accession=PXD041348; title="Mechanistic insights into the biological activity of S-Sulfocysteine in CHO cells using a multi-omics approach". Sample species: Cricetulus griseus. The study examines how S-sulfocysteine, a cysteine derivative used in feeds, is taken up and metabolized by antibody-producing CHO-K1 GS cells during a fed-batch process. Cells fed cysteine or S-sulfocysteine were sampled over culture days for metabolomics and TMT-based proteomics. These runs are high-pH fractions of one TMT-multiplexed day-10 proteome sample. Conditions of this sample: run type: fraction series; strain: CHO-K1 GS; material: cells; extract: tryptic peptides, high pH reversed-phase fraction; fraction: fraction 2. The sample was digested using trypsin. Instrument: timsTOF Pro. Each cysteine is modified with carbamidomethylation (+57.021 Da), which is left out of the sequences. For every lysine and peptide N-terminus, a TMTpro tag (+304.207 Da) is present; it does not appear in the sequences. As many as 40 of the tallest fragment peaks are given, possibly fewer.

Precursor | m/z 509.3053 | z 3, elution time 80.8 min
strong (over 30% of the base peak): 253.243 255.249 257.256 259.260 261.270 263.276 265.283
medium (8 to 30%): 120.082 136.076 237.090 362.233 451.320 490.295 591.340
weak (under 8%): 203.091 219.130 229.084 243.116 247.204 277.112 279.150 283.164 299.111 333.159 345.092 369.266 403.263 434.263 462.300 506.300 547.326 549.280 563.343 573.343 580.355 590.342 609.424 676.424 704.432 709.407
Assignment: ERRAEEK
P(correct): 50%
Competing matches: GQTIIEEK, 10%
The fragments do not clearly separate these candidates.
Matched peaks, taking the likeliest candidate: y_1 = 451.320; y_2-NH3 = 563.343; y_2 = 580.355; b_2-NH3 = 573.343; b_1 = 434.263; y_3 = 709.407